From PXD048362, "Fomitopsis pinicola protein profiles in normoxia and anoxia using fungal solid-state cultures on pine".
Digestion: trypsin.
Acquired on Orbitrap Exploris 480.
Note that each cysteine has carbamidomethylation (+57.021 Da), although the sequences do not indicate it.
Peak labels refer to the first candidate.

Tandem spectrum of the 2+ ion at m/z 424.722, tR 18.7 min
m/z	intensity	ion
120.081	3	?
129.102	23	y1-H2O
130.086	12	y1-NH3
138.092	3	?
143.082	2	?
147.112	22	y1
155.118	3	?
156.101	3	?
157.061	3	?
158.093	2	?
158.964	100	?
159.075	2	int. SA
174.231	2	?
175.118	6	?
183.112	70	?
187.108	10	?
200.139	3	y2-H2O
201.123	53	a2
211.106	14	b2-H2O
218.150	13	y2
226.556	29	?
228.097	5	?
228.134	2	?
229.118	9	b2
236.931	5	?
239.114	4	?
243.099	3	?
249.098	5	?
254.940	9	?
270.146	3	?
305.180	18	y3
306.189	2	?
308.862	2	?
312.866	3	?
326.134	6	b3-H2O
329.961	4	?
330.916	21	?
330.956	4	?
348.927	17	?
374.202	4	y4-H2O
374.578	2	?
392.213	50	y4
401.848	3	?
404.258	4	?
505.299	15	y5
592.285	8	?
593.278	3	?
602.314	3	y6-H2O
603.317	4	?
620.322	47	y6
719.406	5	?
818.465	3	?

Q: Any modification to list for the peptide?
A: None.

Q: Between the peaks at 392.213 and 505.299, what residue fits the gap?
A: The peaks are 113.086 apart, matching leucine or isoleucine (L/I) with residue mass 113.084.

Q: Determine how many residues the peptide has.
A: A total of 8 residues.

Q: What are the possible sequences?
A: EVDLSSAK, probability 0.99

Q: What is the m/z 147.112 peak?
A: mz=147.112; ion=y1; description=the last residue (K), charge 1+

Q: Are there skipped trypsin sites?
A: No.